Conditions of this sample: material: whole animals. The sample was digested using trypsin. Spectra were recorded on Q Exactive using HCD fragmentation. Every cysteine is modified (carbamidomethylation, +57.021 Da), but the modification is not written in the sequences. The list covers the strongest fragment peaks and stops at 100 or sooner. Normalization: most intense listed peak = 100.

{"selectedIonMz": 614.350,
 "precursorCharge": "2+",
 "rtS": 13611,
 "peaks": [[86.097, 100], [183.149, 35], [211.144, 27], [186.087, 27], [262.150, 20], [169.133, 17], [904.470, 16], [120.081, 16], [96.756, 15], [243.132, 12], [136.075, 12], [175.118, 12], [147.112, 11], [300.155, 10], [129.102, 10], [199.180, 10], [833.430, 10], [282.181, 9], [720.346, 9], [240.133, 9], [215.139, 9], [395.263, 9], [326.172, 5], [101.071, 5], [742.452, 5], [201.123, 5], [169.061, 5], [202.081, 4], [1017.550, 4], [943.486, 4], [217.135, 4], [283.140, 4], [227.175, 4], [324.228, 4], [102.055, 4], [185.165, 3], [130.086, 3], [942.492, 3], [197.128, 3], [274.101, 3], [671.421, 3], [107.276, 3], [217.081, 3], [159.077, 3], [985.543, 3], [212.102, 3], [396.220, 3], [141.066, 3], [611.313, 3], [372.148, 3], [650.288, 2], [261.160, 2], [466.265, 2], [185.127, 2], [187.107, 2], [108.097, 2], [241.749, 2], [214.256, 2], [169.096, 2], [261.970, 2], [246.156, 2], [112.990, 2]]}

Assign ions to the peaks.
86.097,L/I immonium
102.055,E immonium
175.118,y1
183.149,a2
185.127,internal IA
197.128,internal LT-H2O
211.144,b2
215.139,internal LT
243.132,internal EL
262.150,y2
282.181,internal PIA
324.228,b3
395.263,b4
720.346,y6
833.430,y7
904.470,y8
1017.550,y9

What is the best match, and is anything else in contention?
LPIALTELDSR [99%]

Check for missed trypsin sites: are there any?
No, none.

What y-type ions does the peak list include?
y1, y2, y6, y7, y8 and y9.

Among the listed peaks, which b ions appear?
b2, b3 and b4.

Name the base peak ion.
The m/z 86.097 peak is L/I immonium, meaning the immonium ion of leucine or isoleucine.